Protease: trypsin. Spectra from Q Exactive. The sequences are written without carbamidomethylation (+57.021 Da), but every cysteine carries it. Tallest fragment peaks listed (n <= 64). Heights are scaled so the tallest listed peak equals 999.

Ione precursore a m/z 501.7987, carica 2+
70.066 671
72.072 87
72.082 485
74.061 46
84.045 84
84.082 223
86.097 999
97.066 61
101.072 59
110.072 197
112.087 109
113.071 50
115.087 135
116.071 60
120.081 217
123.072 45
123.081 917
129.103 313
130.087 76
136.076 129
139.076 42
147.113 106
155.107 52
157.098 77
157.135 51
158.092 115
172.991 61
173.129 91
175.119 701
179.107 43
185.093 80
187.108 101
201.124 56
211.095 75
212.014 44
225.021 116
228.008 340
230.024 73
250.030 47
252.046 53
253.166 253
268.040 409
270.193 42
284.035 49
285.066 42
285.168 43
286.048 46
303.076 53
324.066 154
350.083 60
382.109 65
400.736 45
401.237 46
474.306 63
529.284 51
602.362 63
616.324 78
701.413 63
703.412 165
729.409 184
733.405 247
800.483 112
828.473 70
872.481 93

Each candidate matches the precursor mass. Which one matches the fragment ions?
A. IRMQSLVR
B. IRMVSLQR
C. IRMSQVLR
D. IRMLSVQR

IRMQSLVR, labeled A. The number of matched b and y ions is 9 for A, 6 for B, 7 for C and 6 for D.

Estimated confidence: 0.99
Assigned peaks: 86.097 is imm(L/I); 175.119 is y1; 72.082 is imm(V); 253.166 is b2-NH3; 733.405 is y6; 729.409 is b6; 158.092 is y1-NH3; 800.483 is a7; 112.087 is imm(R-NH3); 872.481 is y7-NH3; 84.045 is imm(Q-NH3); 616.324 is b5; 828.473 is b7; 701.413 is a6; 602.362 is y5; 474.306 is y4; 101.072 is imm(Q); 401.237 is b3; 270.193 is b2